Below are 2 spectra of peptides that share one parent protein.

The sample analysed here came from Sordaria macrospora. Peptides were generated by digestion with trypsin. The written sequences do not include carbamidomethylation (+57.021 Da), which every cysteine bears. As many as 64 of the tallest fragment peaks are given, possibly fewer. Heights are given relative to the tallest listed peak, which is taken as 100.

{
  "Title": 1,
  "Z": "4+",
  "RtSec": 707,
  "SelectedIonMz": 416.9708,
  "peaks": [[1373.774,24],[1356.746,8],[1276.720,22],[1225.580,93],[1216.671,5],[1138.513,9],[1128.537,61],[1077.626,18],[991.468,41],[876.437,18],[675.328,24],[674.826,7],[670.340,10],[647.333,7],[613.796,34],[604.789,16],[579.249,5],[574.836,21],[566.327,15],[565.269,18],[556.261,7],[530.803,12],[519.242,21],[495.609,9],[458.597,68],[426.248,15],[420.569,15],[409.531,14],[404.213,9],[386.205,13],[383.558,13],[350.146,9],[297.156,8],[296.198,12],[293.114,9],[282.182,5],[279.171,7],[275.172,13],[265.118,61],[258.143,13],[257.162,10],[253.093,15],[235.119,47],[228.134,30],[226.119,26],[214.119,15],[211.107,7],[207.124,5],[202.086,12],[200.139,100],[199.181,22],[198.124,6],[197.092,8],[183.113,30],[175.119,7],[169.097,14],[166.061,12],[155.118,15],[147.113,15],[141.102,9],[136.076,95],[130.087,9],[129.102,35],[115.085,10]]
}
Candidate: VNILPHDTQKDEQK
Reliability: firm, 99%
Marked peaks:
  129.10 y1-H2O
  130.09 y1-NH3
  147.11 y1
  197.09 b2-NH3
  214.12 b2
  257.16 y2-H2O
  258.14 y2-NH3
  275.17 y2
  350.15 internal PHD
  386.21 y3-H2O
  404.21 y3
  519.24 y4
  556.26 y9-NH3^2
  579.25 internal PHDTQ
  604.79 y10-NH3^2
  647.33 y5
  876.44 y7
  991.47 y8
  1128.54 y9
  1225.58 y10

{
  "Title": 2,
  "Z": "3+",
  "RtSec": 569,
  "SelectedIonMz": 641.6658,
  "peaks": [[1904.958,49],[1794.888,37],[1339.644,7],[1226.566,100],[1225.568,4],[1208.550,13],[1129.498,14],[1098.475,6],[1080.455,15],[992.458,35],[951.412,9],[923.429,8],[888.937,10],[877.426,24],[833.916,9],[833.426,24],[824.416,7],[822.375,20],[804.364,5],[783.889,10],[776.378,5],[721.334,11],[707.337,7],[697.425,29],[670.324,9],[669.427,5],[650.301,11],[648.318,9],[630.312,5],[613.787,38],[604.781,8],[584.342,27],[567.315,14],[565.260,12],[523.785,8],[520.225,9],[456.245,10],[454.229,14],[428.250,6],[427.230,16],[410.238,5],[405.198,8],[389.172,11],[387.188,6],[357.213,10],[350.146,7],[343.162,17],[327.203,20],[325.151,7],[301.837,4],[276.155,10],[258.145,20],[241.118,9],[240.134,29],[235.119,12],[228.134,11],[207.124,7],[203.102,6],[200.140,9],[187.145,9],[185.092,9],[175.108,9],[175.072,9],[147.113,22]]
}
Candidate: KEVNILPHDTQKDEQ[+0.9840]K
Reliability: firm, 99%
Marked peaks:
  147.11 y1
  200.14 internal NI-CO
  203.10 y3^2
  207.12 internal PH-CO
  228.13 internal NI
  235.12 internal PH
  240.13 b2-H2O
  241.12 b2-NH3
  258.15 b2
  276.16 y2
  325.15 internal EVN-H2O
  327.20 internal VNI
  343.16 internal EVN
  350.15 internal PHD
  357.21 b3
  387.19 y3-H2O
  405.20 y3
  454.23 b4-NH3
  456.25 internal EVNI
  520.23 y4
  523.79 b9^2
  565.26 y9^2
  567.32 b5-NH3
  584.34 b5
  604.78 y10-H2O^2
  613.79 y10^2
  630.31 y5-H2O
  648.32 y5
  669.43 a6
  670.32 y11^2
  697.43 b6
  776.38 y6
  783.89 y13^2
  824.42 b14^2
  833.43 y14^2
  877.43 y7
  888.94 b15^2
  992.46 y8
  1208.55 y10-H2O
  1226.57 y10
  1339.64 y11
  1794.89 y15

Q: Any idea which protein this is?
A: Conidiation-specific protein 6 (SMACR_05208, A0A8S8ZSI3).

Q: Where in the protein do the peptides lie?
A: KEVNILPHDTQKDEQK (10-25), VNILPHDTQKDEQK (12-25).

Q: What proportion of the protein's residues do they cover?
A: Coverage 21% (16/77 residues).